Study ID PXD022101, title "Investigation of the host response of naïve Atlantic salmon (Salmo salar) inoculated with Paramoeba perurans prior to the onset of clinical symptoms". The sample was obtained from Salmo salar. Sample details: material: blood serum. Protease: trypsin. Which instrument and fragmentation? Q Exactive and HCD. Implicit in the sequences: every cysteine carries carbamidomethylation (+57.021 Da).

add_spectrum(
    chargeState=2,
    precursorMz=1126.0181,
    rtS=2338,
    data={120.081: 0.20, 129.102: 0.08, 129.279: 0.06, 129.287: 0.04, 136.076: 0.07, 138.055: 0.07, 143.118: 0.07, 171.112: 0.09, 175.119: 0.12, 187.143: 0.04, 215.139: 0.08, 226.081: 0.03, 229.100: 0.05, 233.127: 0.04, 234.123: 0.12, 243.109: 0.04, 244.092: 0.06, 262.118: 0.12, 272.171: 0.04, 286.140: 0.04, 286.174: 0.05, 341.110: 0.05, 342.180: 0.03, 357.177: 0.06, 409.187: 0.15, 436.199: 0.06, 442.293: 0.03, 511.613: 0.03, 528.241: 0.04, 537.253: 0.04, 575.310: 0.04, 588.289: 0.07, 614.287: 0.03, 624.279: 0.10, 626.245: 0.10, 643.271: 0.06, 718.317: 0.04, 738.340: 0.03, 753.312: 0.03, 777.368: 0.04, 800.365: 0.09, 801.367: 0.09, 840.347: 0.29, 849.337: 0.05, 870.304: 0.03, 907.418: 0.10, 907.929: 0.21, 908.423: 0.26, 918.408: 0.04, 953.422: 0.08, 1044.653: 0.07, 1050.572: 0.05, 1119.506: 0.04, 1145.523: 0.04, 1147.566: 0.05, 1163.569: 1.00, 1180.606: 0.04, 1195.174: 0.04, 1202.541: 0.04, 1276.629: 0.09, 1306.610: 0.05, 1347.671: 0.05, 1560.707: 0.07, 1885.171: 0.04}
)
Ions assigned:
y1 +R	175.119
y3 +TC	436.199
y4 +T	537.253
y5 +S	624.279
y6 +E	753.312
y7 +S	840.347
y8 +I	953.422
y10 +PL	1163.569
y12 +AI	1347.671
b2 +GI	171.112
b3 +D	286.140
b5 +NQ	528.241
b6 +D	643.271
b6-NH3	626.245
a2	143.118
int TAI	286.174
Rank 1: GIDNQDCTAIPLISESTTCR, 50%; alternatively GIDNQDCTALPLISESTTCR, 50%
The I/L forms fit the peaks equally well.